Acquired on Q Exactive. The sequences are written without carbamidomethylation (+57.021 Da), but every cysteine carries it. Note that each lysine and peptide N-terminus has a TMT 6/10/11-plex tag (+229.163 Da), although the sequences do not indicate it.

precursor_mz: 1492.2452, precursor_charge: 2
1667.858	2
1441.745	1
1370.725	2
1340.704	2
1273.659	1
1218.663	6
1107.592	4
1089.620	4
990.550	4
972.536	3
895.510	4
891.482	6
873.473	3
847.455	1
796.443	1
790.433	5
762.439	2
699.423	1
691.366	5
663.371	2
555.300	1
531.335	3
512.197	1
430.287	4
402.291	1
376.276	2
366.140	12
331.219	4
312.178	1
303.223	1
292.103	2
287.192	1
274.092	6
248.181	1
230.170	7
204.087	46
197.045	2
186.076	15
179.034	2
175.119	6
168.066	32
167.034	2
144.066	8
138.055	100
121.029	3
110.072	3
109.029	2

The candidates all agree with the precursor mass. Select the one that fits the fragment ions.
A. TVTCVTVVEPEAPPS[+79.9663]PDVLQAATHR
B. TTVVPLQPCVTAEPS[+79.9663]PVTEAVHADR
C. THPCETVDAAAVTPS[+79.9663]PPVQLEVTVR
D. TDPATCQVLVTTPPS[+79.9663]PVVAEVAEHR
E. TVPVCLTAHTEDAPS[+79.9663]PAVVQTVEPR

A - TVTCVTVVEPEAPPS[+79.9663]PDVLQAATHR.

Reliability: 99%
Fragment ions: 110.072: imm(H), 175.119: y1, 230.170: cleaved tag, 303.223: a1, 312.178: y2, 331.219: b1, 402.291: a2, 430.287: b2, 531.335: b3, 555.300: y5, 663.371: a4, 691.366: b4, 762.439: a5, 790.433: b5, 796.443: y7, 873.473: b6-H2O, 891.482: b6, 895.510: y8, 972.536: b7-H2O, 990.550: b7, 1089.620: b8, 1107.592: y10, 1218.663: b9, 1273.659: y12-H3PO4, 1370.725: y13-H3PO4, 1441.745: y14-H3PO4, 1667.858: y16-H3PO4